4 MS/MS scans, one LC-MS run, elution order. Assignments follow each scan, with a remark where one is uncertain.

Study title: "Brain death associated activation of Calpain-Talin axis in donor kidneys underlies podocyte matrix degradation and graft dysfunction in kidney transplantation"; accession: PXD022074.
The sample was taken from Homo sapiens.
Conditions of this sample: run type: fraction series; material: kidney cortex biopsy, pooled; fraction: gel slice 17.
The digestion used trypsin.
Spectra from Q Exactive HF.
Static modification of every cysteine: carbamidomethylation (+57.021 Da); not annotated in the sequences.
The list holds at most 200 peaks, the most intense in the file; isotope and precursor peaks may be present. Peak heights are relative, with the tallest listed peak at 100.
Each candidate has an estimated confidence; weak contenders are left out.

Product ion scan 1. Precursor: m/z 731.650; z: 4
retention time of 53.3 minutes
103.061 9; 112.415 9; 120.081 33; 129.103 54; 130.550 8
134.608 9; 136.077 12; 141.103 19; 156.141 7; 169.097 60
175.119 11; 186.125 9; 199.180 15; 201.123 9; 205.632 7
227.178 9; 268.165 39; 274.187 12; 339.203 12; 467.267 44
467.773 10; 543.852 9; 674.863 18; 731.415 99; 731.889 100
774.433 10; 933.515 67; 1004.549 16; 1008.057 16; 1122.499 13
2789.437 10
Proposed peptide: (+26.02)-AAVAWEAGKPLSIEEIEVAPPKAHEVR
Assignment confidence: low, 40%
Lower-ranked matches: something else [low, 60%]
Observed mass: 2922.571 Da
Matched peaks:
141.10	a2
169.10	b2
175.12	y1
186.13	internal GK
201.12	internal LS
268.17	b3
274.19	y2
339.20	b4
467.27	y8^2
467.77	y8^2+i

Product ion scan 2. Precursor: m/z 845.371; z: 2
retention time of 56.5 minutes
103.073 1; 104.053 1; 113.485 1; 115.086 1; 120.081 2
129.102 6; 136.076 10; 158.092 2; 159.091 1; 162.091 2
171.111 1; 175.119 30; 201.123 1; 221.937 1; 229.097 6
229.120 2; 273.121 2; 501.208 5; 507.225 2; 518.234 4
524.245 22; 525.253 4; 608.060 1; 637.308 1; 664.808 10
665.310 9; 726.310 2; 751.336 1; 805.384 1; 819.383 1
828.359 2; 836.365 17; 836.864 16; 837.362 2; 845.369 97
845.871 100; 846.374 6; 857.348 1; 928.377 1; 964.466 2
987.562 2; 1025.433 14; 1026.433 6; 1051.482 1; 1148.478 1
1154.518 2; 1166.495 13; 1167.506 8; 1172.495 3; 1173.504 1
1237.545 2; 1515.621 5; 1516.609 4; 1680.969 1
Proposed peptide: (+42.01)-FGDRFPAMSDAYDR
Assignment confidence: high, 85%
Lower-ranked matches: something else [very low, 15%]
PTMs: acetylation on the N-terminus
Backbone bonds with an ion: 10 of 13
Source protein: Purine nucleoside phosphorylase (PNP, P00491)
Observed mass: 1688.727 Da
Matched peaks:
104.05	Imm-M
120.08	Imm-F
136.08	Imm-Y
158.09	y1-NH3
162.09	a1
175.12	y1
229.10	b2-H2O
273.12	y2-NH3
501.21	b4-NH3
507.23	y4-NH3
518.23	b4
524.25	y4
525.25	y4+i
664.81	y11^2
665.31	y11^2+i
726.31	y6
836.37	precursor-H2O^2
836.86	precursor-H2O^2+i
837.36	precursor-H2O^2+2i
845.37	precursor^2
845.87	precursor^2+i
846.37	precursor^2+2i
857.35	y7
928.38	y8
1025.43	y9
1026.43	y9+i
1051.48	b9
1148.48	b10-H2O
1166.50	b10
1167.51	b10+i
1172.50	y10
1173.50	y10+i
1237.55	b11
1515.62	b13

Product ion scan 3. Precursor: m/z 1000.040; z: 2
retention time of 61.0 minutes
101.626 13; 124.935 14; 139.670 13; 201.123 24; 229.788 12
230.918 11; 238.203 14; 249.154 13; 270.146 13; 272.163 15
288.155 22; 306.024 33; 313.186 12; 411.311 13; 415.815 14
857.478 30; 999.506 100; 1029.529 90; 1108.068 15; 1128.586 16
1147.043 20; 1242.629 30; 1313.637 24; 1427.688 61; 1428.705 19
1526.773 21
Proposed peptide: SLSLAVNANVGDAAVQELAR selected as M+1
Assignment confidence: high, 90%
PTMs: none
Backbone bonds with an ion: 8 of 19
Source protein: F-box/LRR-repeat protein 15 (FBXL15, Q9H469)
Observed mass: 1998.065 Da (M+1 peak)
Matched peaks:
201.12	b2
270.15	b3-H2O
288.16	b3
857.48	y8
1029.53	y10
1128.59	y11
1242.63	y12
1427.69	y14
1526.77	y15

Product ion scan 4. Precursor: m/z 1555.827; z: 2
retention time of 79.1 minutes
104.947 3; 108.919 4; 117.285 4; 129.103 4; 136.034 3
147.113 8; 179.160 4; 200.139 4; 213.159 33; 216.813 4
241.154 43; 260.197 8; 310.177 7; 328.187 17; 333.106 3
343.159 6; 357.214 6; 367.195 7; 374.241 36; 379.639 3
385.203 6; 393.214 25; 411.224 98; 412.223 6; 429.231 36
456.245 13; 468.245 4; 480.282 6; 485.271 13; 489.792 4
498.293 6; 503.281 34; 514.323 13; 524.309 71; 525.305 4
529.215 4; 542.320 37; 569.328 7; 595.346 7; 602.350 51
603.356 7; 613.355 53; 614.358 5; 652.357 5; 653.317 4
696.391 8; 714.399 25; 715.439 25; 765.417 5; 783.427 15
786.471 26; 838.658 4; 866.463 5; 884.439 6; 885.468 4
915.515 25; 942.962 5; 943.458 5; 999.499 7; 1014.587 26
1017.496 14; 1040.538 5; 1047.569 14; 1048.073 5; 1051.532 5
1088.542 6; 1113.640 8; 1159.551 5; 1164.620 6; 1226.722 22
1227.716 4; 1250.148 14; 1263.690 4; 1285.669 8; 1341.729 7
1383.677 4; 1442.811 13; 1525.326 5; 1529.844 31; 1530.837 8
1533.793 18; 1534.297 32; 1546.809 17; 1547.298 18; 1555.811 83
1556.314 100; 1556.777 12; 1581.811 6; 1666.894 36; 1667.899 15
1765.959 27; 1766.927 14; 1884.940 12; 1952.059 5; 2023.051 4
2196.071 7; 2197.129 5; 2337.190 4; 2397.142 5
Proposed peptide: (+26.02)-TLSTIATSTDAASVVHSTDLVVEAIVENLK
Assignment confidence: high, 90%
PTMs: an acetaldehyde adduct on the N-terminus
Backbone bonds with an ion: 24 of 29
Source protein: Hydroxyacyl-coenzyme A dehydrogenase, mitochondrial (HADH, Q16836)
Observed mass: 3109.639 Da
Matched peaks:
129.10	y1-H2O
147.11	y1
213.16	a2
241.15	b2
260.20	y2
310.18	b3-H2O
328.19	b3
343.16	internal VEN
357.21	y3-NH3
374.24	y3
411.22	b4-H2O
412.22	b4-H2O+i
429.23	b4
456.25	internal IVEN
485.27	y4-H2O
503.28	y4
514.32	a5
524.31	b5-H2O
542.32	b5
595.35	b6-H2O
602.35	y5
603.36	y5+i
613.36	b6
614.36	b6+i
696.39	b7-H2O
714.40	b7
715.44	y6
783.43	b8-H2O
786.47	y7
915.52	y8
942.96	b19^2
943.46	b19^2+i
999.50	b20^2
1014.59	y9
1017.50	b10
1047.57	y20^2
1048.07	y20^2+i
1088.54	b11
1113.64	y10
1226.72	y11
1227.72	y11+i
1341.73	y26^2
1442.81	y13
1529.84	y14
1530.84	y14+i
1546.81	precursor-H2O^2
1547.30	precursor-H2O^2+i
1581.81	b16
1666.89	y15
1667.90	y15+i
1765.96	y16
1884.94	b19
1952.06	y18